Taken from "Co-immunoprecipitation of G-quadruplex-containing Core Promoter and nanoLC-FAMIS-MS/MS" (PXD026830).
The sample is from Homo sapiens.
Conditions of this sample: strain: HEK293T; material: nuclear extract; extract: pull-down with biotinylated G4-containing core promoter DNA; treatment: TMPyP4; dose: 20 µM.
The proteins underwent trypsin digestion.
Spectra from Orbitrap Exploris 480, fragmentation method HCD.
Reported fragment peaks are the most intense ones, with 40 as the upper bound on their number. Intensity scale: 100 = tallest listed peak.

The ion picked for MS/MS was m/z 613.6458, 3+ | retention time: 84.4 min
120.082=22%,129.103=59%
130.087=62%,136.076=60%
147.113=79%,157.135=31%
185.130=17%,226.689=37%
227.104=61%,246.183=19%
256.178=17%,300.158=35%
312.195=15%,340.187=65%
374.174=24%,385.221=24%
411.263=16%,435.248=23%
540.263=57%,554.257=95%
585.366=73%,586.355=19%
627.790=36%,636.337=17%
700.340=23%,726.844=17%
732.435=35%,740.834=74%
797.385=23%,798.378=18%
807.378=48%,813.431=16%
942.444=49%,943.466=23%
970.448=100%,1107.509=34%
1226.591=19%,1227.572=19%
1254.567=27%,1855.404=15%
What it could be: {"VREW[Oxidation]YGYHFPELVK": 0.70, "something else": 0.30}
Peak identities: 120.08 imm. F, 129.10 y1-H2O+, 130.09 y1-NH3+, 136.08 imm. Y, 147.11 y1+, 227.10 internal PE, 246.18 y2+, 256.18 b2+, 340.19 internal PEL, 374.17 internal FPE, 385.22 b3+, 435.25 y7++, 554.26 b8++, 585.37 y5+, 627.79 b9++, 732.44 y6+, 740.83 b11++, 797.39 b12++, 807.38 b6+, 942.44 a7+, 970.45 b7+, 1107.51 b8+, 1254.57 b9+